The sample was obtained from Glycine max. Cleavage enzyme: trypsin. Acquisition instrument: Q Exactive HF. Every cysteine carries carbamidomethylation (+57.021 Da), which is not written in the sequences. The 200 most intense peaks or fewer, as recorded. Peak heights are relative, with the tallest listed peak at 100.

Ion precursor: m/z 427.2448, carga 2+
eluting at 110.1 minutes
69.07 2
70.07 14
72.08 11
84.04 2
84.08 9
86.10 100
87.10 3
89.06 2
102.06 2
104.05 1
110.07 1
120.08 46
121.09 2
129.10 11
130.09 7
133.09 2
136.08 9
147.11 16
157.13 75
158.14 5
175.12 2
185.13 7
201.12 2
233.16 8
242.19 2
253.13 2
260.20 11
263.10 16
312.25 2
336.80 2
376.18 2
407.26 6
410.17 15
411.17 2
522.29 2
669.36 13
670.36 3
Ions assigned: 147.11 = y1 | 260.20 = y2 | 407.26 = y3 | 522.29 = y4 | 669.36 = y5 | 185.13 = b2 | 129.10 = y1-H2O | 130.09 = y1-NH3 | 242.19 = y2-H2O | 157.13 = a2 | 263.10 = FD internal | 376.18 = IFD internal | 410.17 = FDF internal | 84.08 = Imm-K-NH3 | 86.10 = Imm-L/I | 120.08 = Imm-F | 87.10 = Imm-L/I M+1 | 121.09 = Imm-F M+1 | 158.14 = a2 M+1 | 411.17 = FDF internal M+1 | 670.36 = y5 M+1
Call: AIFDFLK - confident
Modifications: none | Chemical formula: C43H64N8O10 | Precursor error: +0.6 ppm | Explained intensity: 85% | Bond coverage: 5 of 6 | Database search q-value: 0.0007 | Protein: methionine S-methyltransferase (MMT2, K7MEB1) | Protein's organism: Glycine max